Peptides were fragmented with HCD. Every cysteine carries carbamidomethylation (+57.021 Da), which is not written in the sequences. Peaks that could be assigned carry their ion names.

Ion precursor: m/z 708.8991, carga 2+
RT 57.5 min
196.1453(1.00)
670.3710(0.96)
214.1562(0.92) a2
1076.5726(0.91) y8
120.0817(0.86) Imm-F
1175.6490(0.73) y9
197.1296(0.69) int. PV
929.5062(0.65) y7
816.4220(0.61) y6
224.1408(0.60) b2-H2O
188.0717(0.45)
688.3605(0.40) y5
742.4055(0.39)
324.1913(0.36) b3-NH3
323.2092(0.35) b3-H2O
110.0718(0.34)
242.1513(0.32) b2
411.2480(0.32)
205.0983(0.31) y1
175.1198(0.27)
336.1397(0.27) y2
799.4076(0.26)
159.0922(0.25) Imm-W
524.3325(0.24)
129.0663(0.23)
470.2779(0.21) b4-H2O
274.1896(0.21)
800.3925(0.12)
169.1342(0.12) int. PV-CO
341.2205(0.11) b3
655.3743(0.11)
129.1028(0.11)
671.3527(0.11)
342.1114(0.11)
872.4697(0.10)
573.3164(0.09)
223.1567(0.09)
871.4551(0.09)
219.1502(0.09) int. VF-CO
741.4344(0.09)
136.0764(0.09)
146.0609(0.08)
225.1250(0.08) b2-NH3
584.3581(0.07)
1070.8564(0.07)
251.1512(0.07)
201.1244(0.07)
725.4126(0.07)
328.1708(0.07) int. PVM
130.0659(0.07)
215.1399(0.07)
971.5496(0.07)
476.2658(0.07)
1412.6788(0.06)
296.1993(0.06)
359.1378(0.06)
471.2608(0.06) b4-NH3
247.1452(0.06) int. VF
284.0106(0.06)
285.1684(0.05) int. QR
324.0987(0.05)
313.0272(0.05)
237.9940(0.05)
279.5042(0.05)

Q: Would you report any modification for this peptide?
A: None.

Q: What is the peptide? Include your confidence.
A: QIVFLQRPVMW (firm, 99%)

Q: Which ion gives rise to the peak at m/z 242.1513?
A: m/z 242.1513 is labelled b2, which refers to the first 2 residues (QI), charge 1+.

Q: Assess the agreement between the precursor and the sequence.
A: Taking 708.8947 as the calculated m/z, the error equals +6.3 ppm.

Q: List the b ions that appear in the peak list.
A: b2 and b3.